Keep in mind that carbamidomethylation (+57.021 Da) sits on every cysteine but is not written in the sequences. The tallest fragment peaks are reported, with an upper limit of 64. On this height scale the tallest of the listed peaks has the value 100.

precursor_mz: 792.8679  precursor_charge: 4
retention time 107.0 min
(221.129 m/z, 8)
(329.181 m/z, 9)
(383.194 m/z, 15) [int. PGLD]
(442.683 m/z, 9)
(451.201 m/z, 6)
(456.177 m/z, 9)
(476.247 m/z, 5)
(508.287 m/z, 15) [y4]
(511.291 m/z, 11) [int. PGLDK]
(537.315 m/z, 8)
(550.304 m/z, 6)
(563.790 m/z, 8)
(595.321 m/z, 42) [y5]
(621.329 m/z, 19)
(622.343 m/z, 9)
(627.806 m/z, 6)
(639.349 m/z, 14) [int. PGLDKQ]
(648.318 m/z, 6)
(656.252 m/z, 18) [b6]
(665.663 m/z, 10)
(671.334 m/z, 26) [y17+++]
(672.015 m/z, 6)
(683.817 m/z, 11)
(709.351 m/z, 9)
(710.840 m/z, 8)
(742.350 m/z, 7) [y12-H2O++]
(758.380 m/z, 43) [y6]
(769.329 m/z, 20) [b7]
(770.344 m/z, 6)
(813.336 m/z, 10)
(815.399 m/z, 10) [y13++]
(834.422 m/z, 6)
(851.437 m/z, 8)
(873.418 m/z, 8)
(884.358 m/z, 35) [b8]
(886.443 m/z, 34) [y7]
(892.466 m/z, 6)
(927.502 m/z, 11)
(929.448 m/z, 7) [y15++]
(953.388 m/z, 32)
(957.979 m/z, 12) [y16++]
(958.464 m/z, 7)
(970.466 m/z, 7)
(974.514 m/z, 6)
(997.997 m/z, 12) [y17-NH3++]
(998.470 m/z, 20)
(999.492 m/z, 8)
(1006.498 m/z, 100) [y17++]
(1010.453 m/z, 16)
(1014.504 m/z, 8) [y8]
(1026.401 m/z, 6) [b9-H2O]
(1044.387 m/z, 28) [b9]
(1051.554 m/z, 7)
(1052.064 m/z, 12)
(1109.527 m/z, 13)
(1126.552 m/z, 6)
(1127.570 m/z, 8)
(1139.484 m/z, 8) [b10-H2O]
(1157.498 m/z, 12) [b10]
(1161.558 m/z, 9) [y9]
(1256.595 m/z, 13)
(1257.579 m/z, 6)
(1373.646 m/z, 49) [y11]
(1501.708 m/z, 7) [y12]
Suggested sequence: APDQDEIDCLPGLDKQPDFQQYSGYLR (secure)
Theoretical neutral mass: 3167.4506 Da
Error: -2.6 ppm
Bond coverage: 16 of 26
Neutral mass: 3167.442 Da
Stretches of unproven order: A1-E6, L13-D14, P17-D18, G24-R27

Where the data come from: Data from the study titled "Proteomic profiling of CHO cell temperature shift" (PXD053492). Sample origin: Cricetulus griseus. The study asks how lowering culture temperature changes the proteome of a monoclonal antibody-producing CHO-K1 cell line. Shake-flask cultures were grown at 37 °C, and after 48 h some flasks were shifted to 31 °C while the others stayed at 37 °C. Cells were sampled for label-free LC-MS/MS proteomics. The sample: strain: CHO-K1 (monoclonal antibody producing); material: cells; medium: SFM-II; treatment: 37 °C (no shift). The enzyme used for digestion was trypsin. Note that the data were acquired on Orbitrap Eclipse with HCD fragmentation.